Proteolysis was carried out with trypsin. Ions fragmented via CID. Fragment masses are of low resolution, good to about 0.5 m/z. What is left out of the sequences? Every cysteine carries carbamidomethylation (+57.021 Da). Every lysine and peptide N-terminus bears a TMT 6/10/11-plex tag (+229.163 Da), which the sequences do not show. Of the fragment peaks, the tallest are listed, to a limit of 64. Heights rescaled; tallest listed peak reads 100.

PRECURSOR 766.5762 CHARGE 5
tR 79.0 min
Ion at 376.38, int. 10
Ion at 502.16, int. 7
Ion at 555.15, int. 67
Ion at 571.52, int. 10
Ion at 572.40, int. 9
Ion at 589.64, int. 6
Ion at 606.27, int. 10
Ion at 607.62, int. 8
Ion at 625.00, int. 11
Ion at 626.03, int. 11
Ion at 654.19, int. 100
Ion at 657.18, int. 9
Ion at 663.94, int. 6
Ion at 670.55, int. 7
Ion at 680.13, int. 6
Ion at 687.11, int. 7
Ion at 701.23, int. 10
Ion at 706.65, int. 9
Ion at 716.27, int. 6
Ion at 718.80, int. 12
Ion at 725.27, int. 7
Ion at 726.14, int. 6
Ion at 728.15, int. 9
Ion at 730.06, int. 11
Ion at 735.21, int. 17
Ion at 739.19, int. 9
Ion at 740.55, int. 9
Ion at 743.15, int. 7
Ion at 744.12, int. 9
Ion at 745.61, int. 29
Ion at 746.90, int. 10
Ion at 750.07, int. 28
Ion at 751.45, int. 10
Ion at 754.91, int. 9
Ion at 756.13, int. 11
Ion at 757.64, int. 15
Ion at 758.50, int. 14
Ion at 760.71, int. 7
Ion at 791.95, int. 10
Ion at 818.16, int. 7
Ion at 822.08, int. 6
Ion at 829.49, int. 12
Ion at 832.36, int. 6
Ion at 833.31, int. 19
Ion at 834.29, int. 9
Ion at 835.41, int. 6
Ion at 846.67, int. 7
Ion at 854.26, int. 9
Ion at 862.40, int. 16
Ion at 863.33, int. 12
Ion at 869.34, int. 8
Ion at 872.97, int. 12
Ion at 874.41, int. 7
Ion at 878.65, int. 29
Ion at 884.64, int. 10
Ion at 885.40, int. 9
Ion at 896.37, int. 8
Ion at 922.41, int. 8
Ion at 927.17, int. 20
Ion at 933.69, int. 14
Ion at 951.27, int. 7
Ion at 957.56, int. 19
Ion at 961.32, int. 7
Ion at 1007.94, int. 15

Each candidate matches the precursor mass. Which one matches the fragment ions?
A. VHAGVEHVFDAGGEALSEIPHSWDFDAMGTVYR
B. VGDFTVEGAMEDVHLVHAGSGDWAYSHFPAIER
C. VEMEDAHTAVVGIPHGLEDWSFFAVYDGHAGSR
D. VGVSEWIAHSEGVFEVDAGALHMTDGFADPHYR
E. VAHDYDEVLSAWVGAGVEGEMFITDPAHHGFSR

Answer: C

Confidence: fairly high
Peak labels: y8 (862.40), y9 (961.32), y12^2 (663.94), y16^2 (922.41), b5 (833.31), b11^2 (706.65), b5 isotope (834.29)